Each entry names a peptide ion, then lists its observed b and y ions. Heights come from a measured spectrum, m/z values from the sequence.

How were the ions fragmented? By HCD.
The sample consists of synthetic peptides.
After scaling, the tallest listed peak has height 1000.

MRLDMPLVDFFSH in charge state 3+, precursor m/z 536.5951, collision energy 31
156.077,440 (y1)
243.109,420 (y2)
258.634,20 (b4^2)
324.154,50 (b5^2)
372.680,190 (b6^2)
376.174,20 (y6^2)
390.177,180 (y3)
429.222,10 (b7^2)
481.243,60 (y8^2)
516.260,370 (b4)
537.246,300 (y4)
647.300,1000 (b5)
652.273,530 (y5)
744.353,10 (b6)
751.341,370 (y6)
857.437,420 (b7)
864.425,70 (y7)
956.506,10 (b8)
961.478,30 (y8)
1071.533,20 (b9)

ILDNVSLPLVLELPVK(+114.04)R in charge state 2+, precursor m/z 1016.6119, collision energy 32
175.119,20 (y1)
227.175,30 (b2)
342.202,30 (b3)
456.245,40 (b4)
555.314,70 (b5)
613.378,140 (y4)
642.346,50 (b6)
726.462,100 (y5)
755.430,30 (b7)
855.505,80 (y6)
968.589,160 (y7)
1067.657,70 (y8)
1180.741,30 (y9)
1277.794,1000 (y10)
1390.878,90 (y11)
1477.910,260 (y12)
1576.979,20 (y13)

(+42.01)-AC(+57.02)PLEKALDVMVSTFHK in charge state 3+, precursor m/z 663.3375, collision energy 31
147.113,190 (y1)
274.086,570 (b2)
284.172,450 (y2)
310.164,50 (y5^2)
359.698,120 (y6^2)
371.138,30 (b3)
371.184,60 (b6^2)
406.702,30 (b7^2)
425.218,230 (y7^2)
431.240,130 (y3)
463.244,50 (b8^2)
474.752,80 (y8^2)
484.222,80 (b4)
520.758,100 (b9^2)
532.288,220 (y4)
570.292,110 (b10^2)
588.808,30 (y10^2)
613.265,70 (b5)
619.320,1000 (y5)
688.374,70 (y12^2)
718.388,840 (y6)
741.360,30 (b6)
752.895,120 (y13^2)
809.437,110 (y14^2)
812.397,220 (b7)
849.429,670 (y7)
857.963,980 (y15^2)
937.979,40 (y16^2)
948.497,150 (y8)
1040.508,880 (b9)
1063.524,200 (y9)
1139.577,100 (b10)
1176.608,70 (y10)
1247.645,100 (y11)
1270.617,60 (b11)
1375.740,30 (y12)

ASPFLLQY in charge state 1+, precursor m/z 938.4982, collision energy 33
182.081,30 (y1)
256.129,140 (b3)
310.140,270 (y2)
403.198,650 (b4)
423.224,110 (y3)
516.282,1000 (b5)
536.308,30 (y4)
629.366,400 (b6)
757.424,70 (b7)
780.429,290 (y6)

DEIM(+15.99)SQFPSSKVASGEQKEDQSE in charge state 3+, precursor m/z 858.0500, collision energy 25
148.060,110 (y1)
235.092,200 (y2)
245.077,430 (b2)
358.161,220 (b3)
505.196,240 (b4)
568.739,40 (y10^2)
592.228,40 (b5)
607.221,30 (y5)
633.787,60 (b11^2)
683.321,60 (b12^2)
718.840,70 (b13^2)
720.287,120 (b6)
735.316,80 (y6)
761.355,30 (y14^2)
762.356,60 (b14^2)
804.871,40 (y15^2)
853.397,1000 (y16^2)
863.374,70 (y7)
867.355,250 (b7)
926.932,590 (y17^2)
990.961,150 (y18^2)
992.417,30 (y8)
1034.477,600 (y19^2)
1047.986,40 (b19^2)
1049.438,110 (y9)
1105.500,50 (b20^2)
1107.995,380 (y20^2)
1136.470,180 (y10)
1164.537,100 (y21^2)
1169.529,110 (b21^2)
1207.507,120 (y11)

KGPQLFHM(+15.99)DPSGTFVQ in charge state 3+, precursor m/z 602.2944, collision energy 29
147.076,1000 (y1)
246.145,200 (y2)
524.319,20 (b5)
535.758,70 (b9^2)
584.284,10 (b10^2)
627.800,40 (b11^2)
656.311,70 (b12^2)
671.388,30 (b6)
697.824,530 (y12^2)
706.835,310 (b13^2)
780.369,320 (b14^2)
808.446,30 (b7)
829.903,110 (b15^2)
955.482,10 (b8)
1070.509,60 (b9)

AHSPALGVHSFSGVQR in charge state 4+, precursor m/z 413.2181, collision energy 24
152.092,20 (y2^2)
175.119,110 (y1)
201.627,60 (y3^2)
209.103,400 (b2)
232.616,10 (b5^2)
273.653,20 (y5^2)
289.158,10 (b6^2)
296.135,280 (b3)
303.178,1000 (y2)
393.188,120 (b4)
396.216,30 (y11^3)
402.246,170 (y3)
435.733,40 (b9^2)
452.246,20 (y13^3)
459.233,490 (y8^2)
459.267,300 (y4)
464.225,920 (b5)
479.249,130 (b10^2)
508.767,70 (y9^2)
537.278,930 (y10^2)
546.299,170 (y5)
552.783,60 (b11^2)
577.309,30 (b6)
593.820,420 (y11^2)
596.299,40 (b12^2)
624.810,310 (b13^2)
629.339,30 (y12^2)
634.331,20 (b7)
693.368,130 (y6)
733.399,10 (b8)
780.400,350 (y7)
870.458,10 (b9)
917.459,60 (y8)

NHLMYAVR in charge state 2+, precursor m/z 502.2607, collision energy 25
175.119,90 (y1)
252.109,870 (b2)
274.187,10 (y2)
320.168,20 (y5^2)
345.224,60 (y3)
365.193,340 (b3)
415.205,20 (b7^2)
445.239,430 (y7^2)
496.234,50 (b4)
508.288,170 (y4)
639.328,660 (y5)
659.297,30 (b5)
730.334,30 (b6)
752.412,1000 (y6)
829.403,40 (b7)